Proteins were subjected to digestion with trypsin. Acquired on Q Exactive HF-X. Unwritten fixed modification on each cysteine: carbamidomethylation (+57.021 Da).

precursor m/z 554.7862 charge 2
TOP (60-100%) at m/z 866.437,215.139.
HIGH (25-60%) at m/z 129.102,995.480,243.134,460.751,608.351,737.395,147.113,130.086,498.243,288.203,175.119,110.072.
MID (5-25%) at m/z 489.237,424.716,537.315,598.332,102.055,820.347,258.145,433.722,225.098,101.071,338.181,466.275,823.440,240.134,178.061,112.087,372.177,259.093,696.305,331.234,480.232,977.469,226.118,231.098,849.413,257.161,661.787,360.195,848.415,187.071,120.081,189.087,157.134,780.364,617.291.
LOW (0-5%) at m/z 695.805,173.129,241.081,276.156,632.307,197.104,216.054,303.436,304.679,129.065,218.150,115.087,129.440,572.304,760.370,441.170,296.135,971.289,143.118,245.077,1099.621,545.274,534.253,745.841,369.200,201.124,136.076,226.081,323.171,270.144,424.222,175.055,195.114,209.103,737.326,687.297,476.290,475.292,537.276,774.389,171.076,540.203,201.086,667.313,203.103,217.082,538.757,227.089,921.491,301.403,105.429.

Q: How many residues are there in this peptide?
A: The peptide is 9 residues long.

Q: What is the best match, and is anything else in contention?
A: IEEEAAKYR (prob. 99%)

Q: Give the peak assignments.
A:
- 102.055: imm. E
- 112.087: imm. R-NH3
- 136.076: imm. Y
- 175.119: y1
- 201.086: internal EA
- 215.139: a2
- 231.098: internal EE-CO
- 241.081: internal EE-H2O
- 243.134: b2
- 259.093: internal EE
- 304.679: y5^2+
- 338.181: y2
- 360.195: y6-H2O^2+
- 369.200: y6^2+
- 372.177: b3
- 424.716: y7-H2O^2+
- 433.722: y7^2+
- 466.275: y3
- 489.237: y8-H2O^2+
- 498.243: y8^2+
- 537.315: y4
- 608.351: y5
- 737.395: y6
- 849.413: y7-NH3
- 866.437: y7
- 977.469: y8-H2O
- 995.480: y8

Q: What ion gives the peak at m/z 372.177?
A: The signal at m/z 372.177 is annotated b3: the first 3 residues (IEE), charge 1+.

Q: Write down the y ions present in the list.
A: y1, y2, y3, y4, y5, y6, y7 and y8.

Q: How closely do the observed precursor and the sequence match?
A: Since the calculated m/z is 554.7853, the error works out to +1.6 ppm.